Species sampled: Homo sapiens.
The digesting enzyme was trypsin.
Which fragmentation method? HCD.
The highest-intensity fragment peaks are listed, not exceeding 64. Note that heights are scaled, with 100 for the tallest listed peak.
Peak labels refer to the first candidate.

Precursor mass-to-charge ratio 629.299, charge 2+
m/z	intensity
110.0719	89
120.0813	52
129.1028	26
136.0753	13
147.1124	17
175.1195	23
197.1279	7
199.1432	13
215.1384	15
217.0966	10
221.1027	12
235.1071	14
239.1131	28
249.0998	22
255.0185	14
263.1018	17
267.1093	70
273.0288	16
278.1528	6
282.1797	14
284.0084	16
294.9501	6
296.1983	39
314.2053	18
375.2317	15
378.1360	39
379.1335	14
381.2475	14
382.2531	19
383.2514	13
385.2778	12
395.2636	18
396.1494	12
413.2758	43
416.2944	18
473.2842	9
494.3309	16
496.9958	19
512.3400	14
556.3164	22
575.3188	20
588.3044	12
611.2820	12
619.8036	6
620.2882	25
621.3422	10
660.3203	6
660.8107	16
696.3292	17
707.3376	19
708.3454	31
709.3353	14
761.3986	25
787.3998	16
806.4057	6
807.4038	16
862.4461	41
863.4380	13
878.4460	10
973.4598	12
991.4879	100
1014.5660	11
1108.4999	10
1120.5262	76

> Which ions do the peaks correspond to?
110.0719 -> imm H, 175.1195 -> y1, 239.1131 -> a2, 249.0998 -> b2-H2O, 267.1093 -> b2, 375.2317 -> y3, 378.1360 -> b3-H2O, 396.1494 -> b3, 575.3188 -> y5, 620.2882 -> precursor-H2O²⁺, 761.3986 -> y6, 862.4461 -> y7, 973.4598 -> y8-H2O, 991.4879 -> y8, 1120.5262 -> y9

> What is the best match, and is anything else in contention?
HEETWAESLR 99%

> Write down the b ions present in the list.
b2 and b3.

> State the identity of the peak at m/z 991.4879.
The identity of the m/z 991.4879 peak is y8: the last 8 residues (ETWAESLR), charge 1+.

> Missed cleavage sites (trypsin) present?
Missed sites: 0.